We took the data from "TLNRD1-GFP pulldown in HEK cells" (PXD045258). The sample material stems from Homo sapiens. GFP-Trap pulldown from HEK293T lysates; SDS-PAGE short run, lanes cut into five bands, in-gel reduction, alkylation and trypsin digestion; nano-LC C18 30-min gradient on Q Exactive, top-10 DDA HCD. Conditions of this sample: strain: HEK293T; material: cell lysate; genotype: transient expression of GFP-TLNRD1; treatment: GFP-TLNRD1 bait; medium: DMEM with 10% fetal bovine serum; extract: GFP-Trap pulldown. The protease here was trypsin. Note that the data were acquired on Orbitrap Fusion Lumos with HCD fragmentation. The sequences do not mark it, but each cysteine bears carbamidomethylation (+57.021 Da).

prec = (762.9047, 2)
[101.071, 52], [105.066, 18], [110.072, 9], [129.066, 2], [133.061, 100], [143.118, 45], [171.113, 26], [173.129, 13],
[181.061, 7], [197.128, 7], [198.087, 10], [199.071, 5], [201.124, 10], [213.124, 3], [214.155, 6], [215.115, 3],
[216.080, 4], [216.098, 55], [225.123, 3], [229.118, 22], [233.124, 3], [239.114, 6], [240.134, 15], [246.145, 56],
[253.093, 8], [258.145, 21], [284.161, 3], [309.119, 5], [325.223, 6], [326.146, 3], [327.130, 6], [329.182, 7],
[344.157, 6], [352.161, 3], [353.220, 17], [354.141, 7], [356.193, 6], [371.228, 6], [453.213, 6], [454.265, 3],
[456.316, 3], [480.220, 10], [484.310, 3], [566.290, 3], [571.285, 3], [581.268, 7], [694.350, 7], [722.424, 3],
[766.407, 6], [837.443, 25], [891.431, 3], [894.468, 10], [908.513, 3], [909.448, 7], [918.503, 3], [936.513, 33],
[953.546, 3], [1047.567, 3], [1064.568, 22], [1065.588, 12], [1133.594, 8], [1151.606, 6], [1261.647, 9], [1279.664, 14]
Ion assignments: imm Q (101.07) | imm H (110.07) | y1 (133.06) | a2 (143.12) | b2 (171.11) | int LS-CO (173.13) | int QS-H2O (198.09) | int LS (201.12) | int QS (216.10) | y2-NH3 (229.12) | int TH (239.11) | b3-H2O (240.13) | y2 (246.15) | int HD (253.09) | b3 (258.15) | int QSQ-H2O (326.15) | int SQL (329.18) | int QSQ (344.16) | int HDV (352.16) | b4-H2O (353.22) | int THD (354.14) | y3-H2O (356.19) | b4 (371.23) | a5 (456.32) | int HDVQ (480.22) | b5 (484.31) | y5-H2O (571.29) | b7 (722.42) | b8 (837.44) | b9-H2O (918.50) | b9 (936.51) | b10 (1064.57) | b11-H2O (1133.59) | b11 (1151.61) | b12-H2O (1261.65) | b12 (1279.66)
Rank 1: GLSILTHDVQSQLN - very strong, 99%
Mods: none
Calculated mass: 1523.7944 Da
Share of listed intensity explained: 81%
Backbone bonds with an ion: 11 of 13
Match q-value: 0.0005
From protein: Talin rod domain-containing protein 1 (TLNRD1, Q9H1K6)
Protein positions: 88-101
Protein's organism: Homo sapiens